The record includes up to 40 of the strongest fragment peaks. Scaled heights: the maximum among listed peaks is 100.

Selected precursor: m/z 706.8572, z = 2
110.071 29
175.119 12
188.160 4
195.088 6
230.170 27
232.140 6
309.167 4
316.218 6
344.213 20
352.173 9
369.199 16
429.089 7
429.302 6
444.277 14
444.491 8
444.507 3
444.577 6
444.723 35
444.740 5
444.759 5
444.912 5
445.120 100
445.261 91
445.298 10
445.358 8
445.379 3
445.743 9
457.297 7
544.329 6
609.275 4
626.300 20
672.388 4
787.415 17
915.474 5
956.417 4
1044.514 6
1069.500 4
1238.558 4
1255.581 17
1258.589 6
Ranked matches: {"(tmt)-NLSQDQEHGR": "very strong"}
Molecular formula: C54[13C]4H94N19[15N]O21
Calculated monoisotopic mass: 1411.7007 Da
Matched intensity: 37%
Bonds covered: 9 of 9
From protein: Semenogelin-2 (SEMG2, Q02383)
Precursor neutral mass: 1411.700 Da
Residues the ladder does not order: none
Peak assignments: 175.119: y1 +R, 232.140: y2 +G, 369.199: y3 +H, 626.300: y5 +QE, 956.417: y8 +SQD, 1069.500: y9 +L, 344.213: b1 +(tmt)-N, 457.297: b2 +L, 544.329: b3 +S, 672.388: b4 +Q, 787.415: b5 +D, 915.474: b6 +Q, 1044.514: b7 +E, 352.173: y3-NH3, 609.275: y5-NH3, 316.218: a1, 429.302: a2, 110.071: immonium H, 230.170: tag ion

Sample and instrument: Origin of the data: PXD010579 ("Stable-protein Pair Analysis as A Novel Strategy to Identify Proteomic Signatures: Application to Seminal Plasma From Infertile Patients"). Biological source: Homo sapiens. Experimental condition: material: seminal plasma. The proteins had been digested by trypsin. Spectra were recorded on LTQ Orbitrap Velos using HCD fragmentation.